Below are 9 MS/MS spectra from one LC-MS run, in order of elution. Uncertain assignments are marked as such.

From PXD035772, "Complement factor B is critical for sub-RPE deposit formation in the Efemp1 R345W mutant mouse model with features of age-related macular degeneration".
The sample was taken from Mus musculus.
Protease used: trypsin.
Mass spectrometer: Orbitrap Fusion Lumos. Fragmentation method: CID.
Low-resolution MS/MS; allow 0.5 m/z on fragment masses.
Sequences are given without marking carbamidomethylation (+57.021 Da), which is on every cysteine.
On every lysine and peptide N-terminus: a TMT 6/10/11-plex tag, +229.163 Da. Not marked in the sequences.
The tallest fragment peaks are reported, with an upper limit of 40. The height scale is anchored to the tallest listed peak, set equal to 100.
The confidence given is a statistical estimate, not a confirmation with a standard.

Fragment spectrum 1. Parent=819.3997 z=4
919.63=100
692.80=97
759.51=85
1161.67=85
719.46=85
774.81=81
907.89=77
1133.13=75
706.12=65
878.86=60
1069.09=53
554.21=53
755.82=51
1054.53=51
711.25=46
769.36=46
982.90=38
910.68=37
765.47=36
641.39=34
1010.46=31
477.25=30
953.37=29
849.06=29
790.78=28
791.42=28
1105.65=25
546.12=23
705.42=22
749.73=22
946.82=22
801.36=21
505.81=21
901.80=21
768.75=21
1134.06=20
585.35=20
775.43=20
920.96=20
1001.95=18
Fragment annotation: 554.21 y6 | 641.39 y7 | 769.36 y9 | 953.37 y11 | 477.25 y11++ | 1010.46 y12 | 505.81 y12++ | 719.46 y16++ | 791.42 y18++ | 585.35 b9++ | 790.78 b14++ | 919.63 b17++ | 1069.09 b20++ | 1133.13 b21++ | 755.82 b21+++ | 1161.67 b22++ | 774.81 b22+++ | 878.86 b26+++ | 907.89 b27+++ | 982.90 b30+++ | 1001.95 b31+++
Candidate: GHRGFSGLQGPP(ox)GSP(ox)GSP(ox)GEQGPSGASGPAGPR
Est. probability: 30%
Other possibilities: GHRGFSGLQGP(ox)P(ox)GSPGSP(ox)GEQGPSGASGPAGPR (5%)
Observed mass: 3273.570 Da

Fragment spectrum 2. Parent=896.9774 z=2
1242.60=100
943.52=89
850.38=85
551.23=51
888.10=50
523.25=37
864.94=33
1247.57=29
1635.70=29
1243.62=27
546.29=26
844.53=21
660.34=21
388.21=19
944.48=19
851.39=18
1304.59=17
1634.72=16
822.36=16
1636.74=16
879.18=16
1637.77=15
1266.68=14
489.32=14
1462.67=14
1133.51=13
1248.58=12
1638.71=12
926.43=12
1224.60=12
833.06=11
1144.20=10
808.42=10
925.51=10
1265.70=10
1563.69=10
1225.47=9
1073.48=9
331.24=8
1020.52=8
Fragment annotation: 489.32 y2 | 546.29 y3 | 660.34 y4 | 943.52 y7 | 1242.60 y10 | 1462.67 y12 | 331.24 b1 | 388.21 b2 | 551.23 b3 | 850.38 b6 | 1020.52 b8 | 1133.51 b9 | 1247.57 b10 | 1304.59 b11 | 925.51 y7-H2O | 926.43 y7-NH3 | 1224.60 y10-H2O | 523.25 a3 | 822.36 a6 | 888.10 precursor-H2O++ | 851.39 b6 13C | 944.48 y7 13C | 1225.47 y10-H2O 13C | 1243.62 y10 13C | 1248.58 b10 13C
Candidate: TGYP(ox)GEP(ox)GLNGP(ox)K
Est. probability: 70%
Observed mass: 1791.940 Da

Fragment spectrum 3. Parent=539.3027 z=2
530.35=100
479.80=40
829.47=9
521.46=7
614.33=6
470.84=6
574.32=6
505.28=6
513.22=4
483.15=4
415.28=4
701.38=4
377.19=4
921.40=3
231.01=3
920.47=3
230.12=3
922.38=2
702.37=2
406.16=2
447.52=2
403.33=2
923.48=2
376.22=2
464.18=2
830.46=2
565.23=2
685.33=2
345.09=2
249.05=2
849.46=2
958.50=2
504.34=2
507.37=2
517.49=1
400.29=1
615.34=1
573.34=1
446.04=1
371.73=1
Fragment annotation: 249.05 y2 | 377.19 y3 | 513.22 b3 | 614.33 b4 | 701.38 b5 | 829.47 b6 | 958.50 b7 | 231.01 y2-H2O | 530.35 precursor-H2O++ | 615.34 b4 13C | 702.37 b5 13C | 830.46 b6 13C
Candidate: AVLTSQET
Est. probability: 99%
Formula: C43[13C]4H81N10[15N]O17
Mass error: -0.7 ppm
Observed mass: 1076.591 Da
Peptide ends: one end was not made by the enzyme

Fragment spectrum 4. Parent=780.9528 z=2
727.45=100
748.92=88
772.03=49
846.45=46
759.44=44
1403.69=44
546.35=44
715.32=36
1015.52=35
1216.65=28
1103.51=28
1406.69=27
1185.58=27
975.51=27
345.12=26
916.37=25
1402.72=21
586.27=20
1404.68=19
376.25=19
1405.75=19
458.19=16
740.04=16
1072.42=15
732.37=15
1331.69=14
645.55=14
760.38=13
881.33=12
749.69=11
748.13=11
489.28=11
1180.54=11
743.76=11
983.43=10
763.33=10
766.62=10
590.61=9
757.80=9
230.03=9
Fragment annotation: 376.25 y1 | 489.28 y2 | 546.35 y3 | 645.55 y4 | 759.44 y5 | 846.45 y6 | 975.51 y7 | 1103.51 y8 | 1216.65 y9 | 345.12 b1 | 458.19 b2 | 586.27 b3 | 715.32 b4 | 916.37 b6 | 1015.52 b7 | 1072.42 b8 | 1185.58 b9 | 772.03 precursor-H2O++ | 760.38 y5 13C
Candidate: DLQESNVGLK
Est. probability: 99%
Formula: C62[13C]8H119N15[15N]2O22
Mass error: -0.9 ppm
Organism: Mus musculus
Observed mass: 1559.891 Da
Peptide ends: one end was not made by the enzyme

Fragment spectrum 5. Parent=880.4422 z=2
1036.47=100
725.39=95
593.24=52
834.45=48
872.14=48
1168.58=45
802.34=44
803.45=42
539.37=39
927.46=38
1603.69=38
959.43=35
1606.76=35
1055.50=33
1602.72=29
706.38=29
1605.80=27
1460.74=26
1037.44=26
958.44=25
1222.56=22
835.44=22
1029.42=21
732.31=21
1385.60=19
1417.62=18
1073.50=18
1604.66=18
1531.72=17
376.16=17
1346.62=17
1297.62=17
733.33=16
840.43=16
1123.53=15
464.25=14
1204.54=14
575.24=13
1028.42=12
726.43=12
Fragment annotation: 732.31 y6 | 958.44 y8 | 593.24 y10++ | 575.24 b3 | 802.34 b5 | 1028.42 b7
Candidate: NACLNPEGNLCIR
Est. probability: 40%
Observed mass: 1758.870 Da

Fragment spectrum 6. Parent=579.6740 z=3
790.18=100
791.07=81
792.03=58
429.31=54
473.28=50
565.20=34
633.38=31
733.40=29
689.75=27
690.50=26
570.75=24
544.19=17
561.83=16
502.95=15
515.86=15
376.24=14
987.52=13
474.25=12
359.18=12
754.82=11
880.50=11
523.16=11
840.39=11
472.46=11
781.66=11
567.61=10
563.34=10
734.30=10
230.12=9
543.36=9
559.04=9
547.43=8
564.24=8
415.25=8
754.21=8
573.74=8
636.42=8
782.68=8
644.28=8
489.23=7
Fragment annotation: 376.24 y1 | 473.28 y2 | 636.42 y3 | 733.40 y4 | 880.50 y5 | 547.43 y7++ | 633.38 y9++ | 689.75 y10++ | 359.18 b1 | 543.36 b3 | 644.28 b4 | 429.31 b6++ | 502.95 b7++ | 987.52 b7-NH3 | 573.74 precursor-H2O+++ | 474.25 y2 13C | 734.30 y4 13C
Candidate: ELATGRFPYPK
Est. probability: 99%
Formula: C76[13C]8H131N17[15N]2O20
Mass error: -1.4 ppm
Organism: Mus musculus
Observed mass: 1736.000 Da
Peptide ends: one end was not made by the enzyme

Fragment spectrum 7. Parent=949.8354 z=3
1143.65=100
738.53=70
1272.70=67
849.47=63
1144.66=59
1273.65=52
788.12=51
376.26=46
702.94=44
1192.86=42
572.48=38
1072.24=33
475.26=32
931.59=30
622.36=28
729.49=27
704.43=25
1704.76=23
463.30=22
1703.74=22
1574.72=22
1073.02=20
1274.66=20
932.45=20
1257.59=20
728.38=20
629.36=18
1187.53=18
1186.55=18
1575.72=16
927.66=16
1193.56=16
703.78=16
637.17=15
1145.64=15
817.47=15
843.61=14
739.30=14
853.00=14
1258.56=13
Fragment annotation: 376.26 y1 | 463.30 y2 | 704.43 y4 | 817.47 y5 | 1143.65 y8 | 572.48 y8++ | 1272.70 y9 | 637.17 y9++ | 728.38 b5 | 1186.55 b10 | 1257.59 b11 | 629.36 b11++ | 702.94 b12++ | 738.53 b13++ | 1574.72 b14 | 788.12 b14++ | 1703.74 b15 | 1072.24 b19++ | 1192.86 b21++ | 729.49 b13-H2O++ | 843.61 b15-H2O++ | 1144.66 y8 13C | 1258.56 b11 13C | 1273.65 y9 13C | 1575.72 b14 13C | 1704.76 b15 13C
Candidate: QAEGLSENGAAM(ox)AVEPTQIQLSK with an M+1 precursor
Est. probability: 65%
Other possibilities: QAEGLSEN(deam)GAAM(ox)AVEPTQIQLSK (20%)
Organism: Mus musculus
Observed mass: 2846.484 Da (M+1 peak)

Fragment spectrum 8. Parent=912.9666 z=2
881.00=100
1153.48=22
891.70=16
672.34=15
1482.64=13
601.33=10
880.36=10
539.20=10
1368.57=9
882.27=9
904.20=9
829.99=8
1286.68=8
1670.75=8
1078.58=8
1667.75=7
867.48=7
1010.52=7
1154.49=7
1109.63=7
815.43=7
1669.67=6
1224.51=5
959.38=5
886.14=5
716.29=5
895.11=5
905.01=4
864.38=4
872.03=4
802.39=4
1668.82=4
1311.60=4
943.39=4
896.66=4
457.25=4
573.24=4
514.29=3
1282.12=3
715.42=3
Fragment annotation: 716.29 y4 | 815.43 y5 | 943.39 y6 | 1153.48 y8 | 1224.51 y9 | 1311.60 y10 | 1368.57 y11 | 1482.64 y12 | 457.25 b2 | 514.29 b3 | 601.33 b4 | 672.34 b5 | 882.27 b7 | 1010.52 b8 | 1109.63 b9 | 539.20 y3-NH3 | 864.38 b7-H2O | 573.24 a4 | 904.20 precursor-H2O++ | 1154.49 y8 13C
Candidate: LNGSAPIQVCW(diox)YR
Est. probability: 85%
Formula: C78[13C]4H126N21[15N]O23S
Mass error: -0.3 ppm
Organism: Mus musculus
Observed mass: 1823.919 Da

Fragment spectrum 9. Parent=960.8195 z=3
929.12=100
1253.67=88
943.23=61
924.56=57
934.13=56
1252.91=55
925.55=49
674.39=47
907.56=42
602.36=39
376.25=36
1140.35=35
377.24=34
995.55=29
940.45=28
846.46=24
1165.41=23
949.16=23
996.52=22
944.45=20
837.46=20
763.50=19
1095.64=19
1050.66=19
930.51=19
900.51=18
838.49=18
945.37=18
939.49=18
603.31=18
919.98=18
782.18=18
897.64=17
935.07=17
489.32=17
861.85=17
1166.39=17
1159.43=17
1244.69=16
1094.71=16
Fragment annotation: 376.25 y1 | 489.32 y2 | 674.39 y4 | 837.46 y5 | 924.56 y6 | 995.55 y7 | 861.85 y16++ | 602.36 b4 | 943.23 b20++ | 1252.91 b26++ | 939.49 y18-H2O++ | 763.50 b15-H2O++ | 934.13 b20-H2O++ | 1094.71 b23-H2O++ | 603.31 b4 13C | 996.52 y7 13C
Candidate: FPGAPNGGGSSCGPAGGGGLASYGQLK with an M+1 precursor
Est. probability: 35%
Other possibilities: FPGAPN(deam)GGGSSCGPAGGGGLASYGQLK (35%)
Observed mass: 2879.437 Da (M+1 peak)